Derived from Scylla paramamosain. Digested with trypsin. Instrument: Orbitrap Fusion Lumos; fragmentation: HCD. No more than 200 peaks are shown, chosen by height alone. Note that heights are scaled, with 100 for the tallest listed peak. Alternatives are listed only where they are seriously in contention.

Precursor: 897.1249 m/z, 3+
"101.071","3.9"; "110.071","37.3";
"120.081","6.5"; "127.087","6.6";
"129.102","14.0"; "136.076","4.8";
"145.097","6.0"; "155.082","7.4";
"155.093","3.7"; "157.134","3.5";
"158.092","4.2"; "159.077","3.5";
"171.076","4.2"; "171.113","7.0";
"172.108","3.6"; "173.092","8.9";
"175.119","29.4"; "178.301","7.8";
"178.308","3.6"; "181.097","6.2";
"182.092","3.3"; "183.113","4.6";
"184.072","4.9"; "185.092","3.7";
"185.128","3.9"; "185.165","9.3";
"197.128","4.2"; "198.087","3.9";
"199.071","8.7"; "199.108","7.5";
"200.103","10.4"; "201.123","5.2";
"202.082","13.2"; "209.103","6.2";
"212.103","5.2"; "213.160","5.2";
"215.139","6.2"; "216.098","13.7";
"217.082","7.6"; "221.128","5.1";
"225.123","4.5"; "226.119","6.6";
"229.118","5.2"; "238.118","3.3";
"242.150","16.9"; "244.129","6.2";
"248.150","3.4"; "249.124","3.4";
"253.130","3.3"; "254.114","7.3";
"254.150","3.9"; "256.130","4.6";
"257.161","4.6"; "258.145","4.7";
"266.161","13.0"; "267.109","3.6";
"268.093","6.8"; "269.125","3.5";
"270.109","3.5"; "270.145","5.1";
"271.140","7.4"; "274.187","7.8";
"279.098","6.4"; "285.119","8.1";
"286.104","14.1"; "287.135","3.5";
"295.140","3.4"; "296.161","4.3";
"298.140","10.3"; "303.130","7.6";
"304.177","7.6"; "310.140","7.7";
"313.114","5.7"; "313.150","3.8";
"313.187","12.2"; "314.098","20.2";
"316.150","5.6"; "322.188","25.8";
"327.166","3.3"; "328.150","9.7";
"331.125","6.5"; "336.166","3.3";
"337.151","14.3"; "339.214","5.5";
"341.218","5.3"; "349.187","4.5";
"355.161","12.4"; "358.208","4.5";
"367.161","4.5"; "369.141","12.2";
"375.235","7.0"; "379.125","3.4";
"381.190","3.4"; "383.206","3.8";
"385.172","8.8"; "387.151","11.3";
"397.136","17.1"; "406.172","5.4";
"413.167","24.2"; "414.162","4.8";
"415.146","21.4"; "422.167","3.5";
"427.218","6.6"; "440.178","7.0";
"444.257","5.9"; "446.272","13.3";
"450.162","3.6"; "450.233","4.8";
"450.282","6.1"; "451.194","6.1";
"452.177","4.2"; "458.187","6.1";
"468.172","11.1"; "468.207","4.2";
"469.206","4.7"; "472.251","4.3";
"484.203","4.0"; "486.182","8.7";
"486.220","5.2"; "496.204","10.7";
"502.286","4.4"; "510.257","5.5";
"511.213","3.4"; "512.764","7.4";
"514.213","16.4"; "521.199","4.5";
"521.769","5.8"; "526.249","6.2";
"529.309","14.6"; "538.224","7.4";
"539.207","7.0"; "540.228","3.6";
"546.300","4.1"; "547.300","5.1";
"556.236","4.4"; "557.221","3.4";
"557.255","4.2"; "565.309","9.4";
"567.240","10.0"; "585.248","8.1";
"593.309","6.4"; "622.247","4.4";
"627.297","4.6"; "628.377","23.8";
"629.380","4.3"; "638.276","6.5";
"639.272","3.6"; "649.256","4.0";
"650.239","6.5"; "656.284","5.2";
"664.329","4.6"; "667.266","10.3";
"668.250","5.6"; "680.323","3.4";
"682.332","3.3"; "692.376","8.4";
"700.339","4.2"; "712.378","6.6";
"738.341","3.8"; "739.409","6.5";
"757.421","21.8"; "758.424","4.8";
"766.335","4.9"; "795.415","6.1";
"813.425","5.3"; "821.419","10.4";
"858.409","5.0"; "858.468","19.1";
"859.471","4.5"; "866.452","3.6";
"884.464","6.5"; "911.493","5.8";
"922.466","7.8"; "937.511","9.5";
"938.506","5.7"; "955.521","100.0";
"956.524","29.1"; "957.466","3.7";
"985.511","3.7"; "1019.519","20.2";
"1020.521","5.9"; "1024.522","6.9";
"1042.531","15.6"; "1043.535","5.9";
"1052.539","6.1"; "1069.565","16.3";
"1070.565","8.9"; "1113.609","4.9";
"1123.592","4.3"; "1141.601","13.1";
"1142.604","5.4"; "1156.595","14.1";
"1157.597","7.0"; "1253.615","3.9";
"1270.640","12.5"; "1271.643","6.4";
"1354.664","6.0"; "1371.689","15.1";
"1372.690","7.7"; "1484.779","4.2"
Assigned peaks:
immonium H: 110.071
immonium F: 120.081
a2: 157.134
y1-NH3: 158.092
y1: 175.119
b2: 185.128
y2-NH3: 257.161
internal TGV: 258.145
y2: 274.187
internal TNS-H2O: 285.119
internal NPT-H2O: 295.140
internal TNS: 303.130
b3-H2O: 304.177
internal PTE-H2O: 310.140
internal NPT: 313.150
b3: 322.188
internal PTE: 328.150
y3-NH3: 358.208
y3: 375.235
internal HKD: 381.190
internal PTEV: 427.218
y4: 446.272
b4: 450.282
b10-H2O++: 512.764
b10++: 521.769
y5-CH4SO: 529.309
b5-H2O: 547.300
b5: 565.309
y5: 593.309
y6-CH4SO: 628.377
y6-CH4SO M+1: 629.380
y6: 692.376
b6: 712.378
y7-CH4SO: 757.421
y7-CH4SO M+1: 758.424
b7-H2O: 795.415
b7: 813.425
y7: 821.419
y8-CH4SO: 858.468
y8-CH4SO M+1: 859.471
b8-H2O: 866.452
b8: 884.464
y8: 922.466
y9-CH4SO: 955.521
y9-CH4SO M+1: 956.524
b9: 985.511
y9: 1019.519
y9 M+1: 1020.521
b10-H2O: 1024.522
b10: 1042.531
b10 M+1: 1043.535
y10-CH4SO: 1069.565
y10-CH4SO M+1: 1070.565
a11: 1113.609
b11-H2O: 1123.592
b11: 1141.601
b11 M+1: 1142.604
y11-CH4SO: 1156.595
y11-CH4SO M+1: 1157.597
y12-CH4SO: 1270.640
y12-CH4SO M+1: 1271.643
y13-CH4SO: 1371.689
y13-CH4SO M+1: 1372.690
y14-CH4SO: 1484.779
Possible peptides:
#1 LAHKDFTATGVITNSNPTEVM(ox)ATVR	0.99
Modified residues: oxidation on M21; Elemental formula: C115H189N33O39S; Calculated monoisotopic mass: 2688.3541 Da; Precursor mass error: -0.5 ppm; Matched intensity: 44%; Cleavages seen: 19 of 24; Protein: Tyrosinase copper-binding domain-containing protein (O3P69_015327, A0AAW0T3R8); Location: 478-502